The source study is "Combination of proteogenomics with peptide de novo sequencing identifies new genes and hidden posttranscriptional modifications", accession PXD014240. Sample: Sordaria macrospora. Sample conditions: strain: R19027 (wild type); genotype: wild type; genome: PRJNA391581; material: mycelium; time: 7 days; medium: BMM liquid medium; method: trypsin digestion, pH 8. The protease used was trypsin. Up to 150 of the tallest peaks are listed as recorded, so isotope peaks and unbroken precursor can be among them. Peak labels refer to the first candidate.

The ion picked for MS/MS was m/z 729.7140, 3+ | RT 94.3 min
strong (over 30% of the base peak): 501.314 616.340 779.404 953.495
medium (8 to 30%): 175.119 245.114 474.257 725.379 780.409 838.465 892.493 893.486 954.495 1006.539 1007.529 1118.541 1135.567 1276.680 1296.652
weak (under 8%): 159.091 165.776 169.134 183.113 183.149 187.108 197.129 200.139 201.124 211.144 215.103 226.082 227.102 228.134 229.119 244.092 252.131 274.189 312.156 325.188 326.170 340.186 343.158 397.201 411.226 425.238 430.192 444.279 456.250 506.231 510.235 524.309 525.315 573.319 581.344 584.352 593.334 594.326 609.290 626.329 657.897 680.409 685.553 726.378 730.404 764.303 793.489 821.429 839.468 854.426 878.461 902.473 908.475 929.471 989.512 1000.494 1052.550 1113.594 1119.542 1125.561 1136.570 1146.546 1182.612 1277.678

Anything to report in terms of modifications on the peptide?
None to report.

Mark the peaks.
175.119 y1 +R, 274.189 y2 +V, 501.314 y4 +NI, 616.340 y5 +D, 779.404 y6 +Y, 892.493 y7 +I, 1006.539 y8 +N, 1135.567 y9 +E, 197.129 b2 +VP, 411.226 b4 +VD, 524.309 b5 +L, 725.379 b7 +SN, 838.465 b8 +I, 953.495 b9 +D, 1052.550 b10 +V, 989.512 y8-NH3, 1118.541 y9-NH3, 593.334 b6-H2O, 821.429 b8-NH3, 169.134 a2, 183.113 internal-LS-H2O, 187.108 internal-VD-CO, 200.139 internal-NI-CO, 201.124 internal-LS, 215.103 internal-VD, 226.082 internal-EN-H2O, 228.134 internal-NI, 229.119 internal-DL, 244.092 internal-EN, 312.156 internal-PVD, 343.158 internal-NID, 425.238 internal-PVDL, 430.192 internal-DLSN, 525.315 b5 M+1, 726.378 b7 M+1, 780.409 y6 M+1, 839.468 b8 M+1, 954.495 b9 M+1, 1119.542 y9-NH3 M+1, 1136.570 y9 M+1

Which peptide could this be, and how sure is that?
1. VPVDLSNIDVENIYDNIVR	0.99

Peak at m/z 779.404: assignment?
The peak at m/z 779.404 is the ion y6, which here means the last 6 residues (YDNIVR), charge 1+.